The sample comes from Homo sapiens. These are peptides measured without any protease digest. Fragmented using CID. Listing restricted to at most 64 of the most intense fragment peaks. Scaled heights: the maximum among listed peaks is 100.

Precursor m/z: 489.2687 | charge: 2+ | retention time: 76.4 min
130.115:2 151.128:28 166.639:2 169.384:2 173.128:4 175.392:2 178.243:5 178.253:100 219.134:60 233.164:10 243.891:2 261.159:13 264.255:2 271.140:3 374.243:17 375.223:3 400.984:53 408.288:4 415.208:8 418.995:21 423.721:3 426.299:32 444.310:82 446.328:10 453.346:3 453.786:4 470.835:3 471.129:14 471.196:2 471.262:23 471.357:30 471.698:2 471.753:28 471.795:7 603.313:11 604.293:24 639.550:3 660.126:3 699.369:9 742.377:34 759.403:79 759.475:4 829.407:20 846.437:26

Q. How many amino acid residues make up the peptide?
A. 9 residues.

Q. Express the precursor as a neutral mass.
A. 976.523 Da [(m/z − 1.00728) × 2].

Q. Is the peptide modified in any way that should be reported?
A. No, none.

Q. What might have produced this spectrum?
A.
1. FLIDNGVSL - 0.99

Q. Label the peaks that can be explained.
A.
- y2, 219.134
- a2, 233.164
- b2, 261.159
- internal NGV, 271.140
- b3, 374.243
- y4, 375.223
- b4-H2O, 471.262
- b5, 603.313
- y6, 604.293
- y7-H2O, 699.369
- b7-NH3, 742.377
- b7, 759.403
- b8-NH3, 829.407
- b8, 846.437

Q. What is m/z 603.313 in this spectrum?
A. Ion b5 is the peak at m/z 603.313: the first 5 residues (FLIDN), charge 1+.

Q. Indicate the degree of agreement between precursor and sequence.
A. With a calculated m/z of 489.2687, the error comes to -0.1 ppm.

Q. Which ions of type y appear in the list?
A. y2, y4 and y6.